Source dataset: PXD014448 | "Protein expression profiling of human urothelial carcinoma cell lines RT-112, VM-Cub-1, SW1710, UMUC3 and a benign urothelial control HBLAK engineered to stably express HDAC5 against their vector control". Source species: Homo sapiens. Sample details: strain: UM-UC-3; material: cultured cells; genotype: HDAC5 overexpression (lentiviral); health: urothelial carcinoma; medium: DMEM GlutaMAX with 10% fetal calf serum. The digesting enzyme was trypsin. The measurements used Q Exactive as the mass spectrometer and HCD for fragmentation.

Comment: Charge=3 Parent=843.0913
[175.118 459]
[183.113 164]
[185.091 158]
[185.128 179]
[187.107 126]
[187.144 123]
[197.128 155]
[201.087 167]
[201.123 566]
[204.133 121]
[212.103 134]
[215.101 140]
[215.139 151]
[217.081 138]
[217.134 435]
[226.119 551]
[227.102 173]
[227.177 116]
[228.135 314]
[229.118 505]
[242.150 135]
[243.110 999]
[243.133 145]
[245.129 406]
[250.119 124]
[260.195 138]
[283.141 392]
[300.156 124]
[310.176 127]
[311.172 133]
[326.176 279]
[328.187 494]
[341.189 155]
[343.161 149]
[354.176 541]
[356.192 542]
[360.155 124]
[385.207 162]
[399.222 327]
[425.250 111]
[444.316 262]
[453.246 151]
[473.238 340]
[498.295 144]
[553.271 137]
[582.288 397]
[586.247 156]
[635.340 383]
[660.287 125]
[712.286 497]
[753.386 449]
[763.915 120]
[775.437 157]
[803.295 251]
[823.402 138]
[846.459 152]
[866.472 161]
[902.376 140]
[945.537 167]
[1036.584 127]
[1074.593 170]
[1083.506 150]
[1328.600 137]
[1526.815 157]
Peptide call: (+57.02)-NAIDDGC(+57.02)VVPGAGAVEVAMAEALIK
Conf.: 75%
Measured neutral mass: 2526.252 Da
Ion assignments:
mz,ion
260.195,y2
187.144,y3++
444.316,y4
775.437,y7
846.459,y8
945.537,y9
1074.593,y10
1526.815,y16
763.915,y16++
243.110,b2
356.192,b3
586.247,b5
803.295,b7
902.376,b8
226.119,int(PGA)
228.135,int(GAV)
283.141,int(PGAG)
300.156,int(AID)
310.176,int(VEV-H2O)
328.187,int(VEV)
354.176,int(PGAGA)
385.207,int(AEAL)
399.222,int(AVEV)
453.246,int(PGAGAV)